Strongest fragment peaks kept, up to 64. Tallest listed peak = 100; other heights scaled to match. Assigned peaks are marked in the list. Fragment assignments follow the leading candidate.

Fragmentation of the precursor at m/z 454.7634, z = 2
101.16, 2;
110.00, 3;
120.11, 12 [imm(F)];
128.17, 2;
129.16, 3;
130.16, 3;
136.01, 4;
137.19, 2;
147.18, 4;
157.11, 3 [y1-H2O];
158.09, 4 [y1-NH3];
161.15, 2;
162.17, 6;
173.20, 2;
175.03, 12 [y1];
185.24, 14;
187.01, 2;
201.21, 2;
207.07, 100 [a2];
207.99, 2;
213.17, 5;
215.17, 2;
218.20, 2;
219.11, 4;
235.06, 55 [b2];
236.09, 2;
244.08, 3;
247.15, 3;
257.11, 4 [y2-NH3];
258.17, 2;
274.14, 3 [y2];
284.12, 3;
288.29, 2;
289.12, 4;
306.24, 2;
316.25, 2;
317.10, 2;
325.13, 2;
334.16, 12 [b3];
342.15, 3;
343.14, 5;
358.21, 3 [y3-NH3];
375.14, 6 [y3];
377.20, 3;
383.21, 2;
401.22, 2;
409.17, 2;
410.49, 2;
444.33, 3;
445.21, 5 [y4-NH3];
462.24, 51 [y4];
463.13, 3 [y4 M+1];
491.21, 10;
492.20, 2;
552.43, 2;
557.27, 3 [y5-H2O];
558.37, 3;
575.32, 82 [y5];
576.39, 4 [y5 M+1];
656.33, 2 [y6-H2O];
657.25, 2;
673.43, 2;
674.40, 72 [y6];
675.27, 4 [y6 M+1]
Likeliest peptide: SFVISTVR, probability 99%
Chemical formula: C41H69N11O12 | Intensity explained: 77% | Backbone bonds with an ion: 6 of 7 | Source protein: Putative virion structural protein 8 (SPN3US_0081, G5DEH4) | Residues: 493-500 | Neutral mass: 907.512 Da

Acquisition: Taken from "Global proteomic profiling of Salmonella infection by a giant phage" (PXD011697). Sampled organism(s): Salmonella phage SPN3US. Sample conditions: material: cells; medium: M9CA medium with glucose. Protease for the digest: trypsin. MS/MS acquired on Orbitrap Fusion Lumos. Low-resolution MS/MS; allow 0.5 m/z on fragment masses.